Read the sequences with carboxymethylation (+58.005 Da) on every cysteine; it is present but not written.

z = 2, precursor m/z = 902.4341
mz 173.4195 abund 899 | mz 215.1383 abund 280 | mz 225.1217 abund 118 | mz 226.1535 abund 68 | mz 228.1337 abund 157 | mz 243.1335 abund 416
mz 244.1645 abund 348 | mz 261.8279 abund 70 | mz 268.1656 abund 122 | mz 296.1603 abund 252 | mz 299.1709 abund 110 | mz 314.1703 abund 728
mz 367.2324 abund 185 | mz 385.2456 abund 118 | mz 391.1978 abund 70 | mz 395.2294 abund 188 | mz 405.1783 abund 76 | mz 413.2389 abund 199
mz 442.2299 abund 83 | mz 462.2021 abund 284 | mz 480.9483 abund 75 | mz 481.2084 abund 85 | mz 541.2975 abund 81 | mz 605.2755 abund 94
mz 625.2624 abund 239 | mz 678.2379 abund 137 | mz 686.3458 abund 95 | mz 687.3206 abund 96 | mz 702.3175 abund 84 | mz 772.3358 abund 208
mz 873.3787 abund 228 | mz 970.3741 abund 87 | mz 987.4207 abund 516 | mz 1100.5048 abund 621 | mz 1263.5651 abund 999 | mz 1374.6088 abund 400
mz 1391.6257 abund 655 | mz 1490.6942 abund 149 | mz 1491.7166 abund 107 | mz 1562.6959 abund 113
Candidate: ELAVQYLNTFYGCPK [99%]
Modifications: only the fixed ones
Chemical formula: C83H122N18O25S
Theoretical neutral mass: 1802.8549 Da
Error: -0.7 ppm
Intensity explained: 77%
Backbone bonds with an ion: 12 of 14
Labelled peaks:
215.1383	a2
225.1217	b2-H2O
226.1535	y2-H2O
228.1337	int VQ
243.1335	b2
244.1645	y2
296.1603	b3-H2O
299.1709	int AVQ
314.1703	b3
385.2456	a4
391.1978	int VQY
395.2294	b4-H2O
405.1783	y3
413.2389	b4
462.2021	y4
541.2975	b5
625.2624	y5
686.3458	b6-H2O
772.3358	y6
873.3787	y7
987.4207	y8
1100.5048	y9
1263.5651	y10
1374.6088	y11-NH3
1391.6257	y11
1490.6942	y12

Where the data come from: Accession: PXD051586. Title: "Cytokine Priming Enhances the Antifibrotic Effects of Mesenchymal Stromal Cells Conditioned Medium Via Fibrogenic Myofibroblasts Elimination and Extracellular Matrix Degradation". The sample material stems from Homo sapiens. Experimental condition: strain: adipose-derived mesenchymal stromal cells; material: conditioned medium; treatment: none (resting); extract: proteins retained on 3 kDa filter. Digested with trypsin. MS/MS acquired on Orbitrap Fusion.